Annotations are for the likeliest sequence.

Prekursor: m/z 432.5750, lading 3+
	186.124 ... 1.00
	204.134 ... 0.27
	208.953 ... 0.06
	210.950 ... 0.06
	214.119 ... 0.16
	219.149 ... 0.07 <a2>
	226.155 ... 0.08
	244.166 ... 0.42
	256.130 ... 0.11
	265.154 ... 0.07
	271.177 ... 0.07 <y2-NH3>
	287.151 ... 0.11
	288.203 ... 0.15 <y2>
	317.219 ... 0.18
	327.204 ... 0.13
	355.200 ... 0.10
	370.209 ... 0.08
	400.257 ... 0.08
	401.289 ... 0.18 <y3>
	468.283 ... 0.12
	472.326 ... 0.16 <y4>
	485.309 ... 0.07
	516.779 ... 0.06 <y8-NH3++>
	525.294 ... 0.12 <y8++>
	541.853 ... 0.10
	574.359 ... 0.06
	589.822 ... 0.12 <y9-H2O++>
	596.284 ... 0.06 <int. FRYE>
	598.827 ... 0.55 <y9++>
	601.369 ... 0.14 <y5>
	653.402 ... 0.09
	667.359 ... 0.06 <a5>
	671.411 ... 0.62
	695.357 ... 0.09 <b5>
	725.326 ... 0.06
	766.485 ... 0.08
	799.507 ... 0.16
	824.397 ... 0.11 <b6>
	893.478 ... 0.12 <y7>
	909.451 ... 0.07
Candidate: VFRYEEAILR
Est. probability: 99%
Other candidates: -
Formula: C60H94N16O16; Monoisotopic mass: 1294.7034 Da; Precursor neutral mass: 1294.703 Da
Likely also present: NVIGIKPSAVLGK (3+, m/z 432.61): 204.134 y2, 214.119 b2, 317.219 y3, 327.204 b3, 574.359 y6, 671.411 y7, 799.507 y8

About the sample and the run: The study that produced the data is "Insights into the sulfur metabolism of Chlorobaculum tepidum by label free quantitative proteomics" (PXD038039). Origin (species): Chlorobaculum tepidum TLS. Experimental condition: material: whole cell lysate; time: 40 hours post incubation. Digestion of the proteins employed trypsin. Fragment ions were generated by HCD.